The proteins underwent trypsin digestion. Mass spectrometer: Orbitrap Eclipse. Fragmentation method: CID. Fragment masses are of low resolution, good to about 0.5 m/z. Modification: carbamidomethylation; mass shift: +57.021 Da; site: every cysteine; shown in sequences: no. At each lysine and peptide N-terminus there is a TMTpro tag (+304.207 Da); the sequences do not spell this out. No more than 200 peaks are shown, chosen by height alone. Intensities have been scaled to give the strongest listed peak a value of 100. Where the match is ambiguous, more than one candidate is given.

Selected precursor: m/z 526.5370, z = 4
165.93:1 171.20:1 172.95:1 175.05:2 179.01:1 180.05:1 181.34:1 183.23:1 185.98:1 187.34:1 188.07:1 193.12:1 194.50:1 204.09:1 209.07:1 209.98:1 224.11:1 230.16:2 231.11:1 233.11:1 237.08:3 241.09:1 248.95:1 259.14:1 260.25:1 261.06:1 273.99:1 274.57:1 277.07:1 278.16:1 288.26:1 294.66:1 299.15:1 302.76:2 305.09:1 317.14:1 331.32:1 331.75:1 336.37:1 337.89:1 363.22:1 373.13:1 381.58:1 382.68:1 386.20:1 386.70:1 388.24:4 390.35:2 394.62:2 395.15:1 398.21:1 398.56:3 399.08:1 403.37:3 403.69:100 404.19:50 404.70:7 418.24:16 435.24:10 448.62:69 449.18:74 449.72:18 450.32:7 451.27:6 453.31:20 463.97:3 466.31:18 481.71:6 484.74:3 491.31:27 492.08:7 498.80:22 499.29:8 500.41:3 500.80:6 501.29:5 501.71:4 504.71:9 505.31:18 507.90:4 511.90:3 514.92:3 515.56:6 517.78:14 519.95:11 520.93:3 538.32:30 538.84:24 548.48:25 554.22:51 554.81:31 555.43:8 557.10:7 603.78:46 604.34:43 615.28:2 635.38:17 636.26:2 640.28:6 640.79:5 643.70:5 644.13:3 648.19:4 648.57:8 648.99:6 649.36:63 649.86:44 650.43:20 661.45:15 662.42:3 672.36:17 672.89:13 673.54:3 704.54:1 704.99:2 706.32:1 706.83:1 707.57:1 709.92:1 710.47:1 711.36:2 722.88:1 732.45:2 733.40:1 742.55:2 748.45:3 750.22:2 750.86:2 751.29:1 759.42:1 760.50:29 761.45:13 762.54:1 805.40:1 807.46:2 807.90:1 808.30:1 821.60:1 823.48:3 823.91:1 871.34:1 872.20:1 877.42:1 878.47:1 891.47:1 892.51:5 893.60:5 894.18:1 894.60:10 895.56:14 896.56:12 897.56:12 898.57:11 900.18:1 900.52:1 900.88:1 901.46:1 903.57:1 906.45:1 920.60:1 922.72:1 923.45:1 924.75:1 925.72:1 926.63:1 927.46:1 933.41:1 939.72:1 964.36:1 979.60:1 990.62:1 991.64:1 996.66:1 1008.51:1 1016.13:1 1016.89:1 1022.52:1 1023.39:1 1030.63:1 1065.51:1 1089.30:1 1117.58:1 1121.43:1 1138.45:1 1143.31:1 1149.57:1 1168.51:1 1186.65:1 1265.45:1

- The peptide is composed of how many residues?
  17 residues long.

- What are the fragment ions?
  435.24 (y3 +PYR), 404.19 (y7^2), 504.71 (y9^2 +SD), 554.22 (y10^2 +V), 603.78 (y11^2 +V), 672.36 (y12^2 +H), 448.62 (y12^3), 538.32 (y15^3 +LGV), 491.31 (b2 +GE), 661.45 (b4 +LG), 760.50 (b5 +V), 897.56 (b6 +H), 498.80 (b7^2 +V), 548.48 (b8^2 +V), 649.36 (b10^2 +SD), 418.24 (y3-17), 662.42 (b4+i), 761.45 (b5+i)

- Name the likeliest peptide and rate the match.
  GELGVHVVSDGGTRPYR
Assignment confidence: firm, 99%
Other candidates: none